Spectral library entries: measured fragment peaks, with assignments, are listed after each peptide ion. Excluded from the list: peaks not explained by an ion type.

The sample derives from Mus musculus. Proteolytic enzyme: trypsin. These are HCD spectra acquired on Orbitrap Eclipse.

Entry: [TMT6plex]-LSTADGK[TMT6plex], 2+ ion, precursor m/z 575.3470
230.170	999	tag ion
315.259	139	a1
343.254	148	b1
376.276	151	y1
402.291	28	a2
412.276	10	b2-H2O
430.286	97	b2
433.297	347	y2
503.339	36	a3
513.323	17	b3-H2O
531.334	66	b3
548.324	56	y3
566.344	18	precursor-H2O++
584.360	13	b4-H2O
602.371	39	b4
619.361	58	y4
717.398	191	b5
720.408	51	y5
774.420	19	b6
789.431	14	y6-H2O
807.441	141	y6
Certainty: near certain, 99%

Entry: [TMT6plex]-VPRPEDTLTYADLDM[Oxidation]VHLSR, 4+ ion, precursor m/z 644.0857
110.071	390	imm H
136.076	566	imm Y
158.092	44	y1-NH3
175.119	216	y1
187.071	32	int AD
201.123	117	int LS
207.113	39	int YA-CO
223.155	103	int HL-CO
229.118	77	int DL
230.170	431	tag ion
235.108	47	int YA
237.123	106	int TY-CO
237.134	85	int VH
245.124	53	y2-NH3
251.150	145	int HL
256.650	240	y4++
262.151	206	y2
263.070	40	int DM[Oxidation]
265.118	40	int TY
291.700	34	b3++
301.244	150	a1
329.239	273	b1
342.130	45	int PED
350.135	74	int YAD
350.219	33	int VHL
358.209	35	y3-NH3
375.235	391	y3
404.748	65	b5++
462.261	457	b6++
495.267	97	y4-NH3
503.779	41	b7-H2O++
512.294	640	y4
512.785	208	b7++
565.366	88	b3-NH3
569.327	270	b8++
582.392	31	b3
610.845	477	b9-H2O++
611.358	224	y5
619.851	596	b9++
692.377	99	b10-H2O++
694.399	301	y6-CH4SO
701.382	323	b10++
736.901	178	b11++
758.400	44	y6
785.409	35	b12-H2O++
794.414	999	b12++
809.425	342	y7-CH4SO
850.956	41	b13++
873.424	66	y7
906.487	34	b6-NH3
908.469	285	b14++
922.510	110	y8-CH4SO
1007.536	36	b7-NH3
1024.560	37	b7
1037.536	136	y9-CH4SO
1108.573	81	y10-CH4SO
1109.652	36	a8
1137.645	54	b8
1210.698	46	a9
1220.681	56	b9-H2O
1238.692	87	b9
1587.817	39	b12
Certainty: near certain, 99%